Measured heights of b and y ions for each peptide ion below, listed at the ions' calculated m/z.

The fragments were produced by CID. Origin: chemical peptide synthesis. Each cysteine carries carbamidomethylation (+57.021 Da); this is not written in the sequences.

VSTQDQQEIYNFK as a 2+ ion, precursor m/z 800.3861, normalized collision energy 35
m/z 288.155 intensité 0.002 = b3+
m/z 294.181 intensité 0.102 = y2+
m/z 407.211 intensité 0.006 = y6++
m/z 408.224 intensité 0.282 = y3+
m/z 416.214 intensité 0.033 = b4+
m/z 471.240 intensité 0.006 = y7++
m/z 531.241 intensité 0.111 = b5+
m/z 535.269 intensité 0.006 = y8++
m/z 571.287 intensité 1.000 = y4+
m/z 592.783 intensité 0.006 = y9++
m/z 656.812 intensité 0.159 = y10++
m/z 659.299 intensité 0.081 = b6+
m/z 684.372 intensité 0.337 = y5+
m/z 707.336 intensité 0.818 = y11++
m/z 750.852 intensité 0.186 = y12++
m/z 787.358 intensité 0.081 = b7+
m/z 813.414 intensité 0.291 = y6+
m/z 916.401 intensité 0.116 = b8+
m/z 941.473 intensité 0.284 = y7+
m/z 1029.485 intensité 0.357 = b9+
m/z 1069.531 intensité 0.319 = y8+
m/z 1184.558 intensité 0.472 = y9+
m/z 1192.548 intensité 0.218 = b10+
m/z 1306.591 intensité 0.143 = b11+
m/z 1312.617 intensité 0.073 = y10+
m/z 1413.664 intensité 0.032 = y11+
m/z 1453.659 intensité 0.095 = b12+
m/z 1500.697 intensité 0.006 = y12+

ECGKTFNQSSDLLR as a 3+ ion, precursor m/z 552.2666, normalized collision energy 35
m/z 175.119 intensité 0.025 = y1+
m/z 201.147 intensité 0.005 = y3++
m/z 238.102 intensité 0.007 = b4++
m/z 288.203 intensité 0.052 = y2+
m/z 288.626 intensité 0.052 = b5++
m/z 290.081 intensité 0.029 = b2+
m/z 302.177 intensité 0.027 = y5++
m/z 345.693 intensité 0.046 = y6++
m/z 347.102 intensité 0.013 = b3+
m/z 362.160 intensité 0.006 = b6++
m/z 401.287 intensité 0.093 = y3+
m/z 409.722 intensité 0.105 = y7++
m/z 419.182 intensité 0.040 = b7++
m/z 466.743 intensité 0.131 = y8++
m/z 475.197 intensité 0.029 = b4+
m/z 483.211 intensité 0.017 = b8++
m/z 516.314 intensité 0.183 = y4+
m/z 526.727 intensité 0.013 = b9++
m/z 540.278 intensité 1.000 = y9++
m/z 570.243 intensité 0.006 = b10++
m/z 576.245 intensité 0.011 = b5+
m/z 590.801 intensité 0.071 = y10++
m/z 603.346 intensité 0.317 = y5+
m/z 654.849 intensité 0.039 = y11++
m/z 683.360 intensité 0.293 = y12++
m/z 684.298 intensité 0.034 = b12++
m/z 690.378 intensité 0.355 = y6+
m/z 723.313 intensité 0.026 = b6+
m/z 763.375 intensité 0.030 = y13++
m/z 818.437 intensité 0.048 = y7+
m/z 837.356 intensité 0.007 = b7+
m/z 932.480 intensité 0.012 = y8+
m/z 965.415 intensité 0.002 = b8+
m/z 1079.548 intensité 0.001 = y9+
m/z 1180.596 intensité 0.001 = y10+

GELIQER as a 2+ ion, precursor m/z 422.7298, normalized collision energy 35
m/z 175.119 intensité 0.055 = y1+
m/z 187.071 intensité 0.415 = b2+
m/z 273.156 intensité 0.008 = y4++
m/z 300.155 intensité 0.532 = b3+
m/z 304.162 intensité 0.200 = y2+
m/z 329.698 intensité 0.620 = y5++
m/z 394.219 intensité 0.017 = y6++
m/z 413.239 intensité 1.000 = b4+
m/z 432.220 intensité 0.904 = y3+
m/z 541.298 intensité 0.110 = b5+
m/z 545.304 intensité 0.858 = y4+
m/z 658.388 intensité 0.956 = y5+
m/z 670.341 intensité 0.064 = b6+

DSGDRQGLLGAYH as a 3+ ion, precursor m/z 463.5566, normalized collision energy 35
m/z 156.077 intensité 0.062 = y1+
m/z 160.074 intensité 0.001 = y2++
m/z 195.592 intensité 0.003 = y3++
m/z 203.066 intensité 0.079 = b2+
m/z 224.103 intensité 0.007 = y4++
m/z 260.088 intensité 0.008 = b3+
m/z 266.112 intensité 0.006 = b5++
m/z 280.645 intensité 0.004 = y5++
m/z 319.140 intensité 0.031 = y2+
m/z 358.652 intensité 0.037 = b7++
m/z 365.698 intensité 0.007 = y7++
m/z 375.115 intensité 0.025 = b4+
m/z 390.177 intensité 0.074 = y3+
m/z 429.727 intensité 0.030 = y8++
m/z 447.199 intensité 1.000 = y4+
m/z 500.246 intensité 0.072 = b10++
m/z 507.778 intensité 0.031 = y9++
m/z 531.216 intensité 0.033 = b5+
m/z 535.765 intensité 0.029 = b11++
m/z 560.283 intensité 0.674 = y5+
m/z 565.291 intensité 0.104 = y10++
m/z 593.802 intensité 0.575 = y11++
m/z 617.297 intensité 0.024 = b12++
m/z 637.318 intensité 0.023 = y12++
m/z 659.274 intensité 0.027 = b6+
m/z 673.367 intensité 0.024 = y6+
m/z 716.296 intensité 0.044 = b7+
m/z 730.388 intensité 0.024 = y7+
m/z 829.380 intensité 0.181 = b8+
m/z 858.447 intensité 0.002 = y8+
m/z 942.464 intensité 0.002 = b9+
m/z 999.485 intensité 0.001 = b10+
m/z 1014.548 intensité 0.001 = y9+
m/z 1070.522 intensité 0.001 = b11+
m/z 1129.575 intensité 0.001 = y10+